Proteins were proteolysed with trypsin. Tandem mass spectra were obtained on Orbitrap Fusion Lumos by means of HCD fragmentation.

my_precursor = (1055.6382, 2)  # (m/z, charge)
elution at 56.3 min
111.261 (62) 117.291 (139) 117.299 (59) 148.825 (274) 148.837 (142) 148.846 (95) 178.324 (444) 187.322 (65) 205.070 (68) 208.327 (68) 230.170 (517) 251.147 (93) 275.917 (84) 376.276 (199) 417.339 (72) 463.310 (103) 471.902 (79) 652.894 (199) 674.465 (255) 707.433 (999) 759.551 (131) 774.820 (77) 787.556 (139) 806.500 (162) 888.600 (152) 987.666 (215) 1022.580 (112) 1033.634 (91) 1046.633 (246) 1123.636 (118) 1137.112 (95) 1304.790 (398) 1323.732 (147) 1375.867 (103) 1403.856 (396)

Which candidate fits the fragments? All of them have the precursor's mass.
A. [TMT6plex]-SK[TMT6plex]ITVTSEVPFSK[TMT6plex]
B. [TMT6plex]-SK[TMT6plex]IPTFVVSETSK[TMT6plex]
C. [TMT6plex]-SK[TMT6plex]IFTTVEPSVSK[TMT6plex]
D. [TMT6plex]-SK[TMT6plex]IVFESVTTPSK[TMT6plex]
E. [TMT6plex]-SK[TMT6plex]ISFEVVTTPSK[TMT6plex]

A

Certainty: confident
Marked peaks: intact tag 230.170, y_1 376.276, y_2 463.310, b_8^2 652.894, b_2 674.465, y_4 707.433, a_3 759.551, b_3 787.556, y_5 806.500, b_4 888.600, b_5 987.666, y_7 1022.580, prec-H2O^2 1046.633, y_8 1123.636, b_8 1304.790, y_10 1323.732, a_9 1375.867, b_9 1403.856